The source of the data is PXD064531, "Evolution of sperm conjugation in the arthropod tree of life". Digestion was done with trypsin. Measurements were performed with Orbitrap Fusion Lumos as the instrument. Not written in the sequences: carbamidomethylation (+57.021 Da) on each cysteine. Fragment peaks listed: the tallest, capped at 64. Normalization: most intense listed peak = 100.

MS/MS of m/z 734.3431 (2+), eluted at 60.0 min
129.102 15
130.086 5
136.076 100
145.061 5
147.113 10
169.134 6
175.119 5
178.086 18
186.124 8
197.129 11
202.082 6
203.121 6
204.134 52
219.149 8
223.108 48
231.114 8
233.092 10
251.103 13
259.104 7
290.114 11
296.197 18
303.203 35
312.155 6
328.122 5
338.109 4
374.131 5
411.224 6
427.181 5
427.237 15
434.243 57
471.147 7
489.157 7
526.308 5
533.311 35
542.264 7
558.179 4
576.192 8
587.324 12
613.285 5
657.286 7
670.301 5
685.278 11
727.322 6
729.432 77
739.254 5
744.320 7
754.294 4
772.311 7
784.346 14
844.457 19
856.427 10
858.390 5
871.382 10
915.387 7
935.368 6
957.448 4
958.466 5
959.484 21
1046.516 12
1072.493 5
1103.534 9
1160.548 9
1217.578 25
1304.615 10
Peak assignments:
147.113  y1 +K
204.134  y2 +G
303.203  y3 +V
434.243  y4 +M
533.311  y5 +V
729.432  y7 +PV
844.457  y8 +D
959.484  y9 +D
1046.516  y10 +S
1103.534  y11 +G
1160.548  y12 +G
1217.578  y13 +G
1304.615  y14 +S
251.103  b2 +YS
739.254  b8
935.368  b10 +PV
129.102  y1-H2O
130.086  y1-NH3
186.124  y2-H2O
233.092  b2-H2O
290.114  b3-H2O
223.108  a2
145.061  int. SG
169.134  int. PV-CO
197.129  int. PV
202.082  int. SGG
203.121  int. VM-CO
231.114  int. VM
259.104  int. SGGG
296.197  int. PVV
312.155  int. DPV
411.224  int. DPVV
427.181  int. DDPV
427.237  int. PVVM
526.308  int. PVVMV
136.076  immonium Y
Matches: {"YSGGGSDDPVVMVGK": 0.99}
Modified residues: none
Monoisotopic mass: 1466.6711 Da
Precursor mass error: +0.3 ppm
Explained intensity: 78%
Bond coverage: 13 of 14
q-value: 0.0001
Protein match: Cytosol aminopeptidase (g.14109, A0A1B6FE83)